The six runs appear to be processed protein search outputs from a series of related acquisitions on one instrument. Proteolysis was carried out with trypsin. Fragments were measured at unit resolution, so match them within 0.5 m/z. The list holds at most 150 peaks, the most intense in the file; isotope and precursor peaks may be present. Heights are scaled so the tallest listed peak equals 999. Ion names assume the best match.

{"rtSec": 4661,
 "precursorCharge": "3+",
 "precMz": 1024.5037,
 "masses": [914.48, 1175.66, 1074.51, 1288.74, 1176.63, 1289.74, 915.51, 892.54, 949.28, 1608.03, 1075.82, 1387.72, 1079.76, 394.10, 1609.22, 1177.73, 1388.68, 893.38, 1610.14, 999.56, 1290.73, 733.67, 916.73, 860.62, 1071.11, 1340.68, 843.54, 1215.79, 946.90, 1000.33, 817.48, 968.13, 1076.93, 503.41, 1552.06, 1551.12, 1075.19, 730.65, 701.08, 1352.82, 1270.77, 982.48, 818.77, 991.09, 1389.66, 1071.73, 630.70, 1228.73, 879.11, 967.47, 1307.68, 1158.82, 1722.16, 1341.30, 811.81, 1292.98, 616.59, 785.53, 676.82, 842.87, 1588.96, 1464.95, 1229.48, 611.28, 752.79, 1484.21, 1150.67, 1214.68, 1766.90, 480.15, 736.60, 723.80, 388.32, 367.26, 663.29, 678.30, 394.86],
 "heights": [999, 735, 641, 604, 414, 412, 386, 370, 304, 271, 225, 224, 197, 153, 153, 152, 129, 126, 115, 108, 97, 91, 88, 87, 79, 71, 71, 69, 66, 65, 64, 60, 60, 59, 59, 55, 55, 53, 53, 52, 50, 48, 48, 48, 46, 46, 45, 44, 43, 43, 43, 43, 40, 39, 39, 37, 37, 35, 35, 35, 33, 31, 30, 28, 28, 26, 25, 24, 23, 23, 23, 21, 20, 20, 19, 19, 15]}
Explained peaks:
ion	m/z
y5	503.41
y8	817.48
y9	914.48
y10	1074.51
y11	1175.66
y12	1288.74
y13	1387.72
y15	1608.03
b4	394.10
b7	785.53
b10	1214.68
b14++	842.87
b15++	892.54
b16++	949.28
b17++	999.56
b18++	1079.76
b21++	1228.73
y9 13C	915.51
y11 13C	1176.63
y12 13C	1289.74
y13 13C	1388.68
y15 13C	1609.22
Peptide matches: {"KAGHPFM[+15.9949]WNEHLGYVLTC[+57.0215]PSNLGTGLR": "almost certain"}
Elemental formula: C137H207N39O38S2
Theoretical neutral mass: 3070.4906 Da
Explained intensity: 68%
Backbone bonds with an ion: 12 of 26
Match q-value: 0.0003
Precursor neutral mass: 3070.489 Da